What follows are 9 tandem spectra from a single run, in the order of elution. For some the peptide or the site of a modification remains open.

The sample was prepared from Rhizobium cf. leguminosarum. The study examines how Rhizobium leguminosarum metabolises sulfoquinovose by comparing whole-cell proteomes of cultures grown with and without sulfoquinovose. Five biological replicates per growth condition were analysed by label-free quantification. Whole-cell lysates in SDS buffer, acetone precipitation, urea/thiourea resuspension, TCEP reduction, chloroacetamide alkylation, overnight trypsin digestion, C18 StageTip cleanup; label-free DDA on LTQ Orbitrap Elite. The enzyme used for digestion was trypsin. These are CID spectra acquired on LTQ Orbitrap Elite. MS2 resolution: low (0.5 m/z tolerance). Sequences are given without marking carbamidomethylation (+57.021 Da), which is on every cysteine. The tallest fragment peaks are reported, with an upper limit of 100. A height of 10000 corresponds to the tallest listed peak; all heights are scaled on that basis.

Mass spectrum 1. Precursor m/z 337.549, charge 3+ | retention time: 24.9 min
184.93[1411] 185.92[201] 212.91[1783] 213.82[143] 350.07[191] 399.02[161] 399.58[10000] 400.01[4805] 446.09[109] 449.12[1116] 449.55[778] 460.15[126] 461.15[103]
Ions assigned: 399.58 is y7++; 449.12 is y8++
First choice: IVVEKPIGR
How sure: 90%
Elemental formula: C46H83N13O12 | Monoisotopic mass: 1009.6284 Da | Bonds covered: 2 of 8 | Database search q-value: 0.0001 | Order not fixed by the main ion series: V3-R9

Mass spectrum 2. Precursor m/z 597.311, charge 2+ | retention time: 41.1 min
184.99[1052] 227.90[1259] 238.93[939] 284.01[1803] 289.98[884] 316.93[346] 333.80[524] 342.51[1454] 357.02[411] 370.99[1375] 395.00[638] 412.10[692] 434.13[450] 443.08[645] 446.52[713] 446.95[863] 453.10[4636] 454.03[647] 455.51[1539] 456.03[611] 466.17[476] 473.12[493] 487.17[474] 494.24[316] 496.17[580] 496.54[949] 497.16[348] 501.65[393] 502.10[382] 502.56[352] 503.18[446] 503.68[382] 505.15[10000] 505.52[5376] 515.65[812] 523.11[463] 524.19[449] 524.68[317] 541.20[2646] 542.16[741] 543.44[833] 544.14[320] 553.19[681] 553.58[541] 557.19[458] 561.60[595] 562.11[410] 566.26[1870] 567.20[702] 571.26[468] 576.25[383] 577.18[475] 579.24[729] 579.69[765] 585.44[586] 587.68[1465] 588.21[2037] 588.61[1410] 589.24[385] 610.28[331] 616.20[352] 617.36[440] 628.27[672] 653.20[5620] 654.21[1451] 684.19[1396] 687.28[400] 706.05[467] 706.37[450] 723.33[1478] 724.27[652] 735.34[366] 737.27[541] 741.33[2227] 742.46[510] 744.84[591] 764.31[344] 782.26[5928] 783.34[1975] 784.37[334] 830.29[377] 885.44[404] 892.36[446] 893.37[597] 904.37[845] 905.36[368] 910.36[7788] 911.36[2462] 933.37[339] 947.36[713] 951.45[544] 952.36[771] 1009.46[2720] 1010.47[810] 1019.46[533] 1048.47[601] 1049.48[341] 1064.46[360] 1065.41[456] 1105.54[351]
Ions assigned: 289.98 is y2; 453.10 is y3; 566.26 is y4; 653.20 is y5; 782.26 is y6; 910.36 is y7; 1009.46 is y8; 505.15 is y8++; 184.99 is b2; 284.01 is b3; 412.10 is b4; 541.20 is b5; 628.27 is b6; 741.33 is b7; 904.37 is b8; 1019.46 is b9; 764.31 is y6-H2O; 892.36 is y7-H2O; 523.11 is b5-H2O; 610.28 is b6-H2O; 723.33 is b7-H2O; 588.21 is prec-H2O++; 454.03 is y3 isotope; 542.16 is b5 isotope; 567.20 is y4 isotope; 654.21 is y5 isotope; 742.46 is b7 isotope; 783.34 is y6 isotope; 905.36 is b8 isotope; 911.36 is y7 isotope; 1010.47 is y8 isotope
First choice: ALVQESIYDR
How sure: 99%
Elemental formula: C52H84N14O18 | Monoisotopic mass: 1192.6088 Da | Bonds covered: 8 of 9 | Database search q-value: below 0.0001 | Order not fixed by the main ion series: A1-L2

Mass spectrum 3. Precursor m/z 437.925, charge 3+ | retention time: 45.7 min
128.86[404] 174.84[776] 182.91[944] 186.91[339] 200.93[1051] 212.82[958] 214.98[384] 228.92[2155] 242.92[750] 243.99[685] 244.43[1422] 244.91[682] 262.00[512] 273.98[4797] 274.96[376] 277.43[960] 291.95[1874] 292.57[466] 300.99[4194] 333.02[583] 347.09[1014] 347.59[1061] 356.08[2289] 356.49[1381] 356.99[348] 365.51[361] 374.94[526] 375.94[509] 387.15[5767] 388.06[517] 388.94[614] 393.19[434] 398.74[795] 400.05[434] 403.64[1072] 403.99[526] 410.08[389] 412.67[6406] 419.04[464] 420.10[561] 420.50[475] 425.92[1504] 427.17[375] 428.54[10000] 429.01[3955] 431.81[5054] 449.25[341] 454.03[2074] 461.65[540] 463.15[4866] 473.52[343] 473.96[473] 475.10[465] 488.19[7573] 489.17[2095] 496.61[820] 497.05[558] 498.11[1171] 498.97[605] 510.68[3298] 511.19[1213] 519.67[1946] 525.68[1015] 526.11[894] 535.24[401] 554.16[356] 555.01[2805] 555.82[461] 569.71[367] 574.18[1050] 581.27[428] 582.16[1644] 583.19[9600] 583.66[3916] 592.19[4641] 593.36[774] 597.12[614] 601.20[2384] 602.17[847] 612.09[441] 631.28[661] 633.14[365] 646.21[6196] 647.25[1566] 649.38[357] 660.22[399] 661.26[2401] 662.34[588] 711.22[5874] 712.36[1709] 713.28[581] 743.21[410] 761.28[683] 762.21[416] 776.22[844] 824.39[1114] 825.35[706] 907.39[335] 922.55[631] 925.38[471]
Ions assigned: 273.98 is y2; 387.15 is y3; 488.19 is y4; 601.20 is y5; 300.99 is y5++; 592.19 is y10++; 128.86 is b2; 582.16 is b6; 711.22 is b7; 356.08 is b7++; 824.39 is b8; 412.67 is b8++; 925.38 is b9; 463.15 is b9++; 519.67 is b10++; 525.68 is y9-H2O++; 347.09 is b7-H2O++; 403.64 is b8-H2O++; 907.39 is b9-H2O; 510.68 is b10-H2O++; 431.81 is prec-H2O+++; 388.06 is y3 isotope; 489.17 is y4 isotope; 602.17 is y5 isotope; 712.36 is b7 isotope
First choice: GADKPIELTIVR
How sure: 99%
Elemental formula: C58H102N16O18 | Monoisotopic mass: 1310.7558 Da | Bonds covered: 6 of 11 | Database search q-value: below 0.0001 | Order not fixed by the main ion series: G1-A2, D3-I6, V11-R12

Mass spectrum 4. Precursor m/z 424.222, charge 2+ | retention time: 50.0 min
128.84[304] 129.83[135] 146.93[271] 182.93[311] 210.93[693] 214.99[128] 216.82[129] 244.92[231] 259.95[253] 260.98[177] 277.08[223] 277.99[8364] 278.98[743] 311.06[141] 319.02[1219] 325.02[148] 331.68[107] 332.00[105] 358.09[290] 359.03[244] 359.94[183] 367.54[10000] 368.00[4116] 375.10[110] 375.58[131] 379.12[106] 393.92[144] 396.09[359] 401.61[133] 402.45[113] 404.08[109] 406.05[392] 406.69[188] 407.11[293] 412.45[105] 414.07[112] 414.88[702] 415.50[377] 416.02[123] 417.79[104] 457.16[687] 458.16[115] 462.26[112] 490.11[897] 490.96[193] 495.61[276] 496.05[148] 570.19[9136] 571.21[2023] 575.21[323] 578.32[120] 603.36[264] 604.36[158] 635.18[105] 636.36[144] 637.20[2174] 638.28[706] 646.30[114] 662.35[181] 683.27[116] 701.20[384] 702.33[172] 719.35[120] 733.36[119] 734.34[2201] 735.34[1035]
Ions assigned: 146.93 is y1; 277.99 is y2; 490.11 is y4; 637.20 is y5; 319.02 is y5++; 734.34 is y6; 367.54 is y6++; 210.93 is b2; 358.09 is b3; 570.19 is b5; 701.20 is b6; 259.95 is y2-H2O; 490.96 is y4 isotope; 571.21 is b5 isotope; 638.28 is y5 isotope; 702.33 is b6 isotope; 735.34 is y6 isotope
First choice: LPFPDMK
How sure: 65%
Lower-ranked matches: IPFPDMK (prob. 30%)
Leucine and isoleucine cannot be told apart here.

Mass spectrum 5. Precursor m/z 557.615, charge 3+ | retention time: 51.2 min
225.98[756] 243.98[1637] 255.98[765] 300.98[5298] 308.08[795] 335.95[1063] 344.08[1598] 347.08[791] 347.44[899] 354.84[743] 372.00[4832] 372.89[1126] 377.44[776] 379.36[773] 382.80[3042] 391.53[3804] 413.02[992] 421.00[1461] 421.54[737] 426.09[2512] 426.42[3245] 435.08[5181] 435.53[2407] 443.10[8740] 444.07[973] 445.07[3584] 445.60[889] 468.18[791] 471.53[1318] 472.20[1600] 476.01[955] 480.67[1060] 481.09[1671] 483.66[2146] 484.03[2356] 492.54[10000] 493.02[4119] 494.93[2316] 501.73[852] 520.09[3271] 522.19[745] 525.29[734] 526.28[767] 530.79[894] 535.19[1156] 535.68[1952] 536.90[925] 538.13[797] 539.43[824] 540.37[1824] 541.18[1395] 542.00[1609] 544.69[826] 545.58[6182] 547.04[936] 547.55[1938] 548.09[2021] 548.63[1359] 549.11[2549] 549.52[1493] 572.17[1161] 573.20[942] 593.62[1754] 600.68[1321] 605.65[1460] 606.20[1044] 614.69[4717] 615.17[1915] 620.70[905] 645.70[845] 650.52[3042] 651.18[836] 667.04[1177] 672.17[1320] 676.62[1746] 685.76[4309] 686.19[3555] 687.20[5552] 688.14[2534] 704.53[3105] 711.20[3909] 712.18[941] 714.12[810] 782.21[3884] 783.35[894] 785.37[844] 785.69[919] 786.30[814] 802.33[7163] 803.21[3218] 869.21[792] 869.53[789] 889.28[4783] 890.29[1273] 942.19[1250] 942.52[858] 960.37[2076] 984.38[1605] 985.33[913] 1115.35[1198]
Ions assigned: 243.98 is y2; 300.98 is y3; 372.00 is y4; 443.10 is y5; 687.20 is y7; 344.08 is y7++; 802.33 is y8; 889.28 is y9; 445.07 is y9++; 960.37 is y10; 481.09 is y10++; 544.69 is y11++; 308.08 is b3; 526.28 is b5; 711.20 is b7; 782.21 is b8; 391.53 is b8++; 869.21 is b9; 435.08 is b9++; 984.38 is b10; 492.54 is b10++; 1115.35 is b11; 614.69 is b12++; 650.52 is b13++; 685.76 is b14++; 714.12 is b15++; 225.98 is y2-H2O; 426.09 is y5-NH3 or b9-H2O++; 372.89 is y4 isotope; 444.07 is y5 isotope; 688.14 is y7 isotope; 712.18 is b7 isotope; 783.35 is b8 isotope; 803.21 is y8 isotope; 890.29 is y9 isotope; 985.33 is b10 isotope
First choice: GIHAFGQASDMIAAGPK
How sure: 99%
Elemental formula: C73H115N21O22S | Monoisotopic mass: 1669.8246 Da | Bonds covered: 12 of 16 | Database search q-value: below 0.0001 | Order not fixed by the main ion series: G1-H3, A4-F5, P16-K17

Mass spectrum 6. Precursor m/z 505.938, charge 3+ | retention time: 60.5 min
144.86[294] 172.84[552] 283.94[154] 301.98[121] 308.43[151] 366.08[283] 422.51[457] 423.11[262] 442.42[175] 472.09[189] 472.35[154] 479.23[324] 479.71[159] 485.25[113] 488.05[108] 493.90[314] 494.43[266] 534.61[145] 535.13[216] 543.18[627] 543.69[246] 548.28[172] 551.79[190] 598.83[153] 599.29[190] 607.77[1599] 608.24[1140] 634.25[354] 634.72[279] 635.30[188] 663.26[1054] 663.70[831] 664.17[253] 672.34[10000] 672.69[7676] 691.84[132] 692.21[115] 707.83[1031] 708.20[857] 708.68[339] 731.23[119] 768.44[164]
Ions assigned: 366.08 is y6++; 423.11 is y7++; 479.23 is y8++; 543.18 is y9++; 608.24 is y10++; 672.69 is y11++; 707.83 is y12++; 663.26 is y11-H2O++ or b12-NH3++
First choice: TAEEQLIDEALKR
How sure: 99%
Elemental formula: C64H110N18O24 | Monoisotopic mass: 1514.7940 Da | Bonds covered: 7 of 12 | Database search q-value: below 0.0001 | Order not fixed by the main ion series: D8-R13

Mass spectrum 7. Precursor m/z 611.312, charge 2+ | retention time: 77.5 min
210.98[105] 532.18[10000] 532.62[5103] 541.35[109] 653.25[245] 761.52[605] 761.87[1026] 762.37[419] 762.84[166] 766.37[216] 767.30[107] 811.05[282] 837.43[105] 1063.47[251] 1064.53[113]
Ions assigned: 653.25 is y5; 766.37 is y6; 837.43 is y7; 1063.47 is y9; 532.18 is y9++; 767.30 is y6 isotope; 1064.53 is y9 isotope
First choice: SAPEALDFIMK
How sure: 90%
Elemental formula: C55H88N12O17S | Monoisotopic mass: 1220.6111 Da | Bonds covered: 4 of 10 | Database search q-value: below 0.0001 | Order not fixed by the main ion series: S1-A2, P3-E4, D7-K11

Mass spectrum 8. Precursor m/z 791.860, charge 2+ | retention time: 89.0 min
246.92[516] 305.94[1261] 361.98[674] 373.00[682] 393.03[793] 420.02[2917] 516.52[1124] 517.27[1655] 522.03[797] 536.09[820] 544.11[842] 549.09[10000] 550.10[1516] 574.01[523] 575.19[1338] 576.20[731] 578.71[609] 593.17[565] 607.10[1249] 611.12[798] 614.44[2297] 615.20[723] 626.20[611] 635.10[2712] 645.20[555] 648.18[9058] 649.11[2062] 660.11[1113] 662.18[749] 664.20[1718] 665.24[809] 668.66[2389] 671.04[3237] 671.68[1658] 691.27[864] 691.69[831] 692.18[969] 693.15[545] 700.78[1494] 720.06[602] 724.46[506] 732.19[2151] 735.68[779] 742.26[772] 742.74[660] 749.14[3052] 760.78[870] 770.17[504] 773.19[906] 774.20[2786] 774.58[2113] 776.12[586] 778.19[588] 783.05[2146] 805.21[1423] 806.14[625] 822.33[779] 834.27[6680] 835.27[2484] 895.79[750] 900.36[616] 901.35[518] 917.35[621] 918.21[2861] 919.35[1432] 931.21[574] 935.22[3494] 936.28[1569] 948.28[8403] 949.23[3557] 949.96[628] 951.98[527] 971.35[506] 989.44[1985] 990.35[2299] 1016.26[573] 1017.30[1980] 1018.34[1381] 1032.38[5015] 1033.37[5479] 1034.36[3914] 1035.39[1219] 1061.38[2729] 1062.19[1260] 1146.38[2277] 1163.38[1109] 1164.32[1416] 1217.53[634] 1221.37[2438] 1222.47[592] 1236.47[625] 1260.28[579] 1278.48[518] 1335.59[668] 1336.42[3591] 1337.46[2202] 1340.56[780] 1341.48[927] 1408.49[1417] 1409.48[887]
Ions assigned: 305.94 is y2; 420.02 is y3; 549.09 is y4; 648.18 is y5; 834.27 is y6; 948.28 is y7; 1061.38 is y8; 1221.37 is y9; 611.12 is y9++; 1336.42 is y10; 668.66 is y10++; 742.26 is y11++; 246.92 is b2; 361.98 is b3; 522.03 is b4; 635.10 is b5; 749.14 is b6; 935.22 is b7; 1163.38 is b9; 1408.49 is b11; 931.21 is y7-NH3; 732.19 is b6-NH3; 917.35 is b7-H2O; 918.21 is b7-NH3; 1016.26 is b8-H2O; 1017.30 is b8-NH3; 1146.38 is b9-NH3; 607.10 is a5; 550.10 is y4 isotope; 649.11 is y5 isotope; 835.27 is y6 isotope; 919.35 is b7-NH3 isotope; 936.28 is b7 isotope; 949.23 is y7 isotope; 1018.34 is b8-NH3 isotope; 1062.19 is y8 isotope; 1222.47 is y9 isotope; 1337.46 is y10 isotope; 1409.48 is b11 isotope
First choice: VFDCLNWVENMR
How sure: 99%
Elemental formula: C69H103N19O20S2 | Monoisotopic mass: 1581.7068 Da | Bonds covered: 11 of 11 | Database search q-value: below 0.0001 | Order not fixed by the main ion series: none

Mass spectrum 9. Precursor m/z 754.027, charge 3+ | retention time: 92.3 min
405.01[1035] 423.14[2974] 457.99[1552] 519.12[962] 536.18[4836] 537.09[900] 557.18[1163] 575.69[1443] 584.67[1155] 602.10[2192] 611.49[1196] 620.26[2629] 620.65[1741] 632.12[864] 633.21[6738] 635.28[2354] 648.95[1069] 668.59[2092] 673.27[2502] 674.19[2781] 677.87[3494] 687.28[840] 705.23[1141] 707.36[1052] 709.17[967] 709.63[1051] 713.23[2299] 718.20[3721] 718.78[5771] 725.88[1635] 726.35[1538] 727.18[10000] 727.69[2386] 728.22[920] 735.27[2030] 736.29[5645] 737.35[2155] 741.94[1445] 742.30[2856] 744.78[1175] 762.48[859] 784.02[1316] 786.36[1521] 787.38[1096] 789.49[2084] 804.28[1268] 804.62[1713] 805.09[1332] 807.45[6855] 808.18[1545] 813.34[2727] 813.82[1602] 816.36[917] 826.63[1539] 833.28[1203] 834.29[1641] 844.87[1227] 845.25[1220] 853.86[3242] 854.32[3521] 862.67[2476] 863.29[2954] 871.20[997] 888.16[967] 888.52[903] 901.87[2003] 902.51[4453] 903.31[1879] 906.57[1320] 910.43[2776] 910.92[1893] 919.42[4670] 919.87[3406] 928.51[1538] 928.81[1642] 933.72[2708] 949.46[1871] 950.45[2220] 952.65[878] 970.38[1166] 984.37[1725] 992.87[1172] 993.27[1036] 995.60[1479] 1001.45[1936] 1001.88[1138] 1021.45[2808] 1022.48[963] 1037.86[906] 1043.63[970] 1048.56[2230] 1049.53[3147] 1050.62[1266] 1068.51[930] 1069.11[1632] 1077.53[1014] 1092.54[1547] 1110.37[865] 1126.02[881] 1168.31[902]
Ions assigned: 423.14 is y3; 536.18 is y4; 635.28 is y5; 736.29 is y6; 807.45 is y7; 1021.45 is y9; 1092.54 is y10; 1037.86 is y20++; 1168.31 is b12; 584.67 is b12++; 620.26 is b13++; 677.87 is b14++; 727.18 is b15++; 813.34 is b17++; 919.42 is b19++; 992.87 is b20++; 1043.63 is b21++; 718.20 is b15-H2O++; 853.86 is b18-H2O++; 537.09 is y4 isotope; 737.35 is y6 isotope; 1022.48 is y9 isotope
First choice: ANSGHPGMPMGMADVATVLFTR
How sure: 99%
Elemental formula: C96H154N28O29S3 | Monoisotopic mass: 2259.0599 Da | Bonds covered: 11 of 21 | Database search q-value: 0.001 | Order not fixed by the main ion series: A1-N2, S3-M12